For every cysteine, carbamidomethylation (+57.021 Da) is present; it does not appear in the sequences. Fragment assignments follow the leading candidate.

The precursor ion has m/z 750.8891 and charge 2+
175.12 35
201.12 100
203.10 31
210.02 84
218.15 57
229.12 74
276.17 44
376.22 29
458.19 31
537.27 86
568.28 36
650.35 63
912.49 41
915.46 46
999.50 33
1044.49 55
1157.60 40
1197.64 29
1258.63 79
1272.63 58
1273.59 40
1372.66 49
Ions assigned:
y1: 175.12
y2: 276.17
y4: 568.28
y7: 915.46
y8: 1044.49
y9: 1157.60
y10: 1258.63
y11: 1372.66
Putative peptide: KNTLESFIYETR
Posterior probability: 0.99
Mods: none
Formula: C67H105N17O22
Theoretical neutral mass: 1499.7620 Da
Precursor mass error: +1.1 ppm
Share of listed intensity explained: 34%
Bonds covered: 8 of 11
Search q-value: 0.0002
Stretches of unproven order: S6-I8, Y9-E10

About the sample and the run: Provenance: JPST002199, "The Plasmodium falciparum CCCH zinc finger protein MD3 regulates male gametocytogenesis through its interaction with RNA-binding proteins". Protein digestion was performed with trypsin. The technique used to fragment the peptides was HCD.